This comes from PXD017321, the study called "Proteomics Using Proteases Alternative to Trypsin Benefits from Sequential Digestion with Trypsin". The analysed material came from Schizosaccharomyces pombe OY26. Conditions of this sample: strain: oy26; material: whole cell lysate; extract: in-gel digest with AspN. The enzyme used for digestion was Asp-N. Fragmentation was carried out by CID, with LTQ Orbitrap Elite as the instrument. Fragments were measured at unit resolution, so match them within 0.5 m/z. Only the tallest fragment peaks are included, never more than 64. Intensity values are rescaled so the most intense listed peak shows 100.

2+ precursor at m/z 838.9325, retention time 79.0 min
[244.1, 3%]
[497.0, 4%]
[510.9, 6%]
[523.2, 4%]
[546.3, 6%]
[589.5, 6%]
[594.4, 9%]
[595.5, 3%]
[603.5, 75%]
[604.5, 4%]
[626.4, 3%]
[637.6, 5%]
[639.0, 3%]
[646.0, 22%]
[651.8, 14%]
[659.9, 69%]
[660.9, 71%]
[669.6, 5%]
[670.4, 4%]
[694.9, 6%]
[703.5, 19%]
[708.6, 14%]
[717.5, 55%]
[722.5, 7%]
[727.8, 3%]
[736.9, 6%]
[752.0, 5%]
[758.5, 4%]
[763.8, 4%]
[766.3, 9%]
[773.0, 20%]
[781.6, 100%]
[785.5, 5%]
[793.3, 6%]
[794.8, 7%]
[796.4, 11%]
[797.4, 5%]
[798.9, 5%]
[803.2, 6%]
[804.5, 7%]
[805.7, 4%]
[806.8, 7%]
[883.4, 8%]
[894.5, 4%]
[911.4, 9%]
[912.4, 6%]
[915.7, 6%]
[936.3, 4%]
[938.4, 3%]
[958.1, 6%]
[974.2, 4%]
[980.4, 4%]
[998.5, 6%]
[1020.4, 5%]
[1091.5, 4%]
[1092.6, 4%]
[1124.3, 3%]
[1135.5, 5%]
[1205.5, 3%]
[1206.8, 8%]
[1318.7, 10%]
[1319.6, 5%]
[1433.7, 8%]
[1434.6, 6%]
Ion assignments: 781.6 is y16-H2O^2+; 603.5 is b12^2+; 660.9 is y13-H2O^2+; 659.9 is b13^2+; 708.6 is b14^2+; 796.4 is b8; 1318.7 is b13; 594.4 is b6; 883.4 is b9; 1319.6 is b13 M+1; 1020.4 is b10; 797.4 is b8 M+1; 1091.5 is b11; 1205.5 is b12; 595.5 is b6 M+1; 244.1 is y3-H2O
ID: PGLAVRMASHANLPGAD
How sure: 50%
Other candidates: DPGLAVRMASHANLPGA 40%
More than one sequence is compatible with the scan.